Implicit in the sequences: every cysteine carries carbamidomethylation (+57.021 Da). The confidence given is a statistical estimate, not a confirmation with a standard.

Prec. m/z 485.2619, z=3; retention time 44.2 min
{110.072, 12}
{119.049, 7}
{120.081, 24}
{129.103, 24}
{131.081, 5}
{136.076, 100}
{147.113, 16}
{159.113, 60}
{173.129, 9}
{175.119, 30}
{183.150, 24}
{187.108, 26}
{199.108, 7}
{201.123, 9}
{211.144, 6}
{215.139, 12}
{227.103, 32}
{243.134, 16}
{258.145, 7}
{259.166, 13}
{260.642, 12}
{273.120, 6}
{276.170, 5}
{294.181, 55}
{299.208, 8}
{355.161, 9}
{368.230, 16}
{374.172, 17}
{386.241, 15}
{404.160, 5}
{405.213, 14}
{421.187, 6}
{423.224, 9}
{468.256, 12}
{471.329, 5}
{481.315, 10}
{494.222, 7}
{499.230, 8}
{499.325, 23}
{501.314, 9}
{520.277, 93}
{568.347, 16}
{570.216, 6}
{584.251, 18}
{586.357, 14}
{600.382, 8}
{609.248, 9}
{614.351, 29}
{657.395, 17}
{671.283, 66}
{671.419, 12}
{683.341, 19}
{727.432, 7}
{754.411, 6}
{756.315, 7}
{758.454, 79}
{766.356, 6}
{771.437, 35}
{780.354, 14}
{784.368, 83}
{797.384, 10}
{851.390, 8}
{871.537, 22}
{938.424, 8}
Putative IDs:
- KGISLSANYPEFK | near certain
Mods: none | Theoretical neutral mass: 1452.7613 Da | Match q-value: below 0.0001 | Neutral mass: 1452.764 Da | Order not fixed by the main ion series: K1-I3
Annotated peaks: 120.081 is imm F | 129.103 is y1-H2O | 136.076 is imm Y | 147.113 is y1 | 173.129 is int(IS-CO) | 199.108 is int(PE-CO) | 201.123 is int(IS) | 227.103 is int(PE) | 258.145 is int(GIS) | 260.642 is y4(2+) | 273.120 is int(SAN) | 276.170 is y2-H2O | 294.181 is y2 | 299.208 is b3 | 368.230 is b4-H2O | 374.172 is int(PEF) | 386.241 is b4 | 405.213 is y3-H2O | 423.224 is y3 | 471.329 is a5 | 481.315 is b5-H2O | 499.325 is b5 | 520.277 is y4 | 568.347 is b6-H2O | 586.357 is b6 | 657.395 is b7 | 683.341 is y5 | 754.411 is b8-NH3 | 771.437 is b8 | 780.354 is y6-NH3 | 797.384 is y6 | 851.390 is y7-NH3 | 938.424 is y8-NH3
Probable co-eluting peptide: SVLSYMDR [z=2] - 175.119 is y1 | 187.108 is b2 | 421.187 is y3 | 584.251 is y4 | 671.283 is y5 | 784.368 is y6

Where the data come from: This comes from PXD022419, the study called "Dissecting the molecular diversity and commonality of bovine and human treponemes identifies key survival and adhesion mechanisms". The peptides come from proteins digested with trypsin. Recorded on Q Exactive.